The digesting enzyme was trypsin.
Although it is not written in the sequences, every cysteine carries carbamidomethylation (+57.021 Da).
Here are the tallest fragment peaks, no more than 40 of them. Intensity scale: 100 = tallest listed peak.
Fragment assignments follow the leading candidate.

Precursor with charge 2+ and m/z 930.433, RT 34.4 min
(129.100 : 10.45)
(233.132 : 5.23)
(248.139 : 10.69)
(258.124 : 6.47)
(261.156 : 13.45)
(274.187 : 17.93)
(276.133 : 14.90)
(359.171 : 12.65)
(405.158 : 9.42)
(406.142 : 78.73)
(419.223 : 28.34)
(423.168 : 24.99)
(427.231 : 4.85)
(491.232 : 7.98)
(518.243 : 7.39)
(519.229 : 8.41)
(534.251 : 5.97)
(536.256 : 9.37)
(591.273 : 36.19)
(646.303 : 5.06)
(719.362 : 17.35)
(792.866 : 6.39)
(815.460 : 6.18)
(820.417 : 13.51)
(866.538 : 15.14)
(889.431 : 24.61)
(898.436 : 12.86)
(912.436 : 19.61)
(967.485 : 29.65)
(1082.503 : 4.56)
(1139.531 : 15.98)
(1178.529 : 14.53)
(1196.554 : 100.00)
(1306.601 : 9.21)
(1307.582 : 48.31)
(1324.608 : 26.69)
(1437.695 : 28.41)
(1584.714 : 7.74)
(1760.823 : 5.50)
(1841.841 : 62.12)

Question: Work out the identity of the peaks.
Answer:
- 261.156: y3
- 419.223: y5
- 534.251: y6
- 591.273: y7
- 719.362: y8
- 820.417: y9
- 967.485: y10
- 1082.503: y11
- 1139.531: y12
- 1196.554: y13
- 1324.608: y14
- 1437.695: y15
- 1584.714: y16
- 792.866: y16^2
- 276.133: b2
- 423.168: b3
- 536.256: b4
- 129.100: y1-H2O
- 1178.529: y13-H2O
- 1306.601: y14-H2O
- 1307.582: y14-NH3
- 258.124: b2-H2O
- 359.171: b3-CH4SO
- 405.158: b3-H2O
- 406.142: b3-NH3
- 518.243: b4-H2O
- 519.229: b4-NH3
- 646.303: b5-H2O
- 248.139: a2
- 898.436: precursor-CH4SO^2

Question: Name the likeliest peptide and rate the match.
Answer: QFM(ox)IQGGDFTKGDGTGGK [99%]

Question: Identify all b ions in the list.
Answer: b2, b3 and b4.

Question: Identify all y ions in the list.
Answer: y3, y5, y6, y7, y8, y9, y10, y11, y12, y13, y14, y15 and y16.

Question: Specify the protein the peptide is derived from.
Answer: Peptidyl-prolyl cis-trans isomerase (SMACR_07541, A0A8S8ZZB6), residues 90 to 107.